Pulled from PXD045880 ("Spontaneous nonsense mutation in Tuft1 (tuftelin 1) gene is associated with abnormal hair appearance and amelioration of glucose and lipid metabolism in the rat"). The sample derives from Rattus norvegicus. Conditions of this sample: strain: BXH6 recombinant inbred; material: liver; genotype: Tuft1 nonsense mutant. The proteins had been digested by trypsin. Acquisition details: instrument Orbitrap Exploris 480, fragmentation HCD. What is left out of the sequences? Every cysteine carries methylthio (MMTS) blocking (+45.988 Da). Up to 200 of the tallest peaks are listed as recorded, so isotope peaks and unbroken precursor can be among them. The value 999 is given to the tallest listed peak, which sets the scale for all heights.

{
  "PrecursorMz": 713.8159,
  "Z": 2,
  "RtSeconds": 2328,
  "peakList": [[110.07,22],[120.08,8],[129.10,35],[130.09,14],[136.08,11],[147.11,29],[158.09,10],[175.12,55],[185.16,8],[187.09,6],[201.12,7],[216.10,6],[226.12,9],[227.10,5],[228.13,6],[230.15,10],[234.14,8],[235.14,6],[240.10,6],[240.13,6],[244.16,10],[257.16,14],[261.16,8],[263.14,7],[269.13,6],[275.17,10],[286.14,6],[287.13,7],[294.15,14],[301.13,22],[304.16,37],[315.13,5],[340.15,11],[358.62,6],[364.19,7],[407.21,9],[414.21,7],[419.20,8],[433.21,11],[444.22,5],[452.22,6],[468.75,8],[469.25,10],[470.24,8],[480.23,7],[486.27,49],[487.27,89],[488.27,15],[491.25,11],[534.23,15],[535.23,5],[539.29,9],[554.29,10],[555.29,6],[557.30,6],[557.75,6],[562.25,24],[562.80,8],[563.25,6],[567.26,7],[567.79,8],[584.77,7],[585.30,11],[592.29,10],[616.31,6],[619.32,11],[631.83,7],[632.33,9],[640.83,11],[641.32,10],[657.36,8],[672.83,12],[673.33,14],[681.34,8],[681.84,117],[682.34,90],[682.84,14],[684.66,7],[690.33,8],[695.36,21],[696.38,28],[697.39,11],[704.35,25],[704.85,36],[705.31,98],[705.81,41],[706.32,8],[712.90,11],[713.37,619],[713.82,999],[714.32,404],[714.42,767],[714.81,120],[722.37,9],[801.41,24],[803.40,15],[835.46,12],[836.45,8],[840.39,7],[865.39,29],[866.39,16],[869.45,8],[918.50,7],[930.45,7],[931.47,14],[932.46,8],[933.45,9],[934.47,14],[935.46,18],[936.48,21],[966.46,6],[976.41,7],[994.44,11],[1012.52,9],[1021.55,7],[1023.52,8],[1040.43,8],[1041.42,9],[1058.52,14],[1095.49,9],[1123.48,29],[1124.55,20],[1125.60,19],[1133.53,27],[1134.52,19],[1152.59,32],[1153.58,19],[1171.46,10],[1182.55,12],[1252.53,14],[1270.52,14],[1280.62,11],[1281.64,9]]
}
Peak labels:
- y1 +R, 175.12
- y2 +E, 304.16
- y3 +E, 433.21
- y4 +E, 562.25
- y9, 1171.46
- y10 +V, 1270.52
- b5, 619.32
- b7 +MD, 865.39
- b8 +E, 994.44
- b9 +E, 1123.48
- b10 +E, 1252.53
- y1-NH3, 158.09
- y2-NH3, 287.13
- b8-H2O, 976.41
- a9, 1095.49
- parent-NH3^2+, 705.31
- parent^2+, 713.82
- F immonium, 120.08
- y4 iso1, 563.25
- parent-NH3^2+ iso1, 705.81
- parent-NH3^2+ iso2, 706.32
- parent^2+ iso1, 714.32
- b7 iso1, 866.39
Shortlist: {"RVSFEMDEEER": "near certain"}
Modifications: none
Molecular formula: C58H91N17O23S
Error: -1.5 ppm
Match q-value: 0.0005
Protein match: MICOS complex subunit Mic25 (Chchd6, D4A7N1)
Position in protein: 11-21
Species: Rattus norvegicus